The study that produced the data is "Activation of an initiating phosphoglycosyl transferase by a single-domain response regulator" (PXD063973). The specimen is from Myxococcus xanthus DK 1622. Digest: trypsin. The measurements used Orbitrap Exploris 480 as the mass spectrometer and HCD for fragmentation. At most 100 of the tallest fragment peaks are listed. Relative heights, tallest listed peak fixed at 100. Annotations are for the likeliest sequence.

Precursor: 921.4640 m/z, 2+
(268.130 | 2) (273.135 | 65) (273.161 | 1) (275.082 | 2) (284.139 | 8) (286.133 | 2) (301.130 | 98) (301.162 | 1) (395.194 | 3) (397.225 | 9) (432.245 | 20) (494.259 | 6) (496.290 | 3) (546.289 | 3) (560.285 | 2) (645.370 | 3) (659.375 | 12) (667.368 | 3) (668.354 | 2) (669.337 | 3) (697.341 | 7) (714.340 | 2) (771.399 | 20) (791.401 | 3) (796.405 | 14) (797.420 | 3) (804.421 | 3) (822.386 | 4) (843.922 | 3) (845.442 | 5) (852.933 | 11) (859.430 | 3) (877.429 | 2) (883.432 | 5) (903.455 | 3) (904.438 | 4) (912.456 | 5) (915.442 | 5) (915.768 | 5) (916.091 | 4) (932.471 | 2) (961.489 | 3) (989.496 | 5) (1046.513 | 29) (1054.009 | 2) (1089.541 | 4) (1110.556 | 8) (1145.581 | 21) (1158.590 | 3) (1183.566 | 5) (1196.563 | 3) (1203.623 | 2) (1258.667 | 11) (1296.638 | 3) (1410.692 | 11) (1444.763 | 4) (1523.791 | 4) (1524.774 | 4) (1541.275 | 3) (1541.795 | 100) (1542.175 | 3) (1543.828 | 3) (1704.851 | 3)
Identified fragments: 273.14 -> a2+, 284.14 -> internal-PW, 301.13 -> b2+, 397.23 -> internal-PWL, 432.25 -> y4+, 496.29 -> internal-PWLV, 546.29 -> y5+, 560.29 -> internal-YPWL, 659.38 -> y6+, 697.34 -> b5+, 771.40 -> y15++, 796.41 -> b6+, 843.92 -> y16-H2O++, 845.44 -> y8+, 852.93 -> y16++, 912.46 -> prec-H2O++, 915.44 -> y9-NH3+, 932.47 -> y9+, 989.50 -> y10+, 1046.51 -> y11+, 1145.58 -> y12+, 1183.57 -> b11+, 1258.67 -> y13+, 1296.64 -> b12+, 1410.69 -> b13+, 1444.76 -> y14+, 1523.79 -> y15-H2O+, 1524.77 -> y15-NH3+, 1541.80 -> y15+, 1704.85 -> y16+
Possible identities:
1) HYPWLVGGSADLNPSTK, confident
Matched intensity: 83%
Protein: Transketolase (tkt, Q1CVV7)
Protein positions: 386-402
Neutral mass: 1840.913 Da
Order not fixed by the main ion series: A10-D11, P14-K17